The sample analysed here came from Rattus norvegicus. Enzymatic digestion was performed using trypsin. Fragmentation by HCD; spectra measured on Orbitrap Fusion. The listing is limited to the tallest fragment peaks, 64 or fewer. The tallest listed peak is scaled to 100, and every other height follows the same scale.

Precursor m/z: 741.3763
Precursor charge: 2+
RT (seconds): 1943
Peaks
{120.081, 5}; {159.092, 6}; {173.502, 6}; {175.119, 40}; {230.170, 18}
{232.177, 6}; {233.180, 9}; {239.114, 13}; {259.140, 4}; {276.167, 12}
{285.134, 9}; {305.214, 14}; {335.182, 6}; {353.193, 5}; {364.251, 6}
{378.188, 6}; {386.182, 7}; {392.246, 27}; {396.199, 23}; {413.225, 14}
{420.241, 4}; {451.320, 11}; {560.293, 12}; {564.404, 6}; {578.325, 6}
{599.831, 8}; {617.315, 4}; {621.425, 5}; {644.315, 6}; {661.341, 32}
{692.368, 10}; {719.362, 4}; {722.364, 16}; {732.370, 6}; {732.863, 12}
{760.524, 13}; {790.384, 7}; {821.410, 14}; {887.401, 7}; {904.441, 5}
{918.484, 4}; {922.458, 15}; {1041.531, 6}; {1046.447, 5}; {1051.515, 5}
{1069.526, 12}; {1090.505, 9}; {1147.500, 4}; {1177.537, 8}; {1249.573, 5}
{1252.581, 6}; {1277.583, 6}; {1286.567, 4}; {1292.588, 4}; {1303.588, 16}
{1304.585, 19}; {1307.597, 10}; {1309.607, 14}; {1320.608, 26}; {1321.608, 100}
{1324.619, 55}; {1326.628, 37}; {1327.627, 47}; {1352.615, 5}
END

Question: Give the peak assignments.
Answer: 175.119 y1, 276.167 y2, 413.225 y3, 560.293 y4, 661.341 y5, 790.384 y6, 1090.505 y8, 392.246 b1, 578.325 b2, 692.368 b3, 821.410 b4, 922.458 b5, 1069.526 b6, 259.140 y2-NH3, 396.199 y3-NH3, 644.315 y5-NH3, 887.401 y7-NH3, 1051.515 b6-H2O, 364.251 a1, 1041.531 a6, 732.370 precursor-H2O++, 732.863 precursor-NH3++, 386.182 internal-TFH, 120.081 immonium F, 159.092 immonium W, 305.214 whole tag

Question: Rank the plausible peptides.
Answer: (+304.21)-SWNETFHTR [0.99]

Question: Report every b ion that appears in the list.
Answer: b1, b2, b3, b4, b5 and b6.